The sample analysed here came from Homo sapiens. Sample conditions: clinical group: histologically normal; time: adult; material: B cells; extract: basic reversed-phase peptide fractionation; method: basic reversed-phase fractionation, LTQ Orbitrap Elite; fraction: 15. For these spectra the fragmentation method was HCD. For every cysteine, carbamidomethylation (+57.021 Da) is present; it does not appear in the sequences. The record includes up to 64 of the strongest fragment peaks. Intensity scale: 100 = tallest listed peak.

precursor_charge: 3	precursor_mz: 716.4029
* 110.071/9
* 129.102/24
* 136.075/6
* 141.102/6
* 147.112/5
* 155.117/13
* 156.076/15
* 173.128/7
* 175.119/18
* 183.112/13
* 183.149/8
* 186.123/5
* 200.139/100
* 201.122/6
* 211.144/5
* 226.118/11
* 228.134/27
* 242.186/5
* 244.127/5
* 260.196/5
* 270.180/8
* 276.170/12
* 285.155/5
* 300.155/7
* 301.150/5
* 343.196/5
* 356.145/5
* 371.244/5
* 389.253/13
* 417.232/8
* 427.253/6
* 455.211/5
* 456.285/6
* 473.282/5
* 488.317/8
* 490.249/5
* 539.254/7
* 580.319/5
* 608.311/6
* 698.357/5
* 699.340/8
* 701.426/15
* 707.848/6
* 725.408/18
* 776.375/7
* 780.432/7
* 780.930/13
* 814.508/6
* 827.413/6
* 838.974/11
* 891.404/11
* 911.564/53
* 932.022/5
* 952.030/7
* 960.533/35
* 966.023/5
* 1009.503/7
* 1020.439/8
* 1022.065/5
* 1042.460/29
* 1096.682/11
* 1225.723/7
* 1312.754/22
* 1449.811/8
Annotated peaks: 175.119: y1 | 488.317: y4 | 701.426: y6 | 814.508: y7 | 911.564: y8 | 456.285: y8++ | 1096.682: y10 | 1225.723: y11 | 1312.754: y12 | 1449.811: y13 | 725.408: y13++ | 838.974: y15++ | 932.022: y17++ | 960.533: y18++ | 228.134: b2 | 285.155: b3 | 780.432: y14-H2O++ | 780.930: y14-NH3++ | 200.139: a2 | 173.128: internal VT-CO | 183.112: internal VT-H2O | 183.149: internal PL-CO | 186.123: internal GK | 201.122: internal VT | 211.144: internal PL | 226.118: internal GSV-H2O | 244.127: internal GSV | 343.196: internal GSVV | 110.071: imm. H
Rank 1: NIGSVVQHSEGKPLNVTVIR
Conf.: almost certain
Not ruled out: nothing close
Theoretical neutral mass: 2146.1859 Da
Error: +0.5 ppm
Backbone bonds with an ion: 12 of 19
From protein: 26S proteasome non-ATPase regulatory subunit 9 (PSMD9, O00233)
Organism: Homo sapiens
Measured neutral mass: 2146.187 Da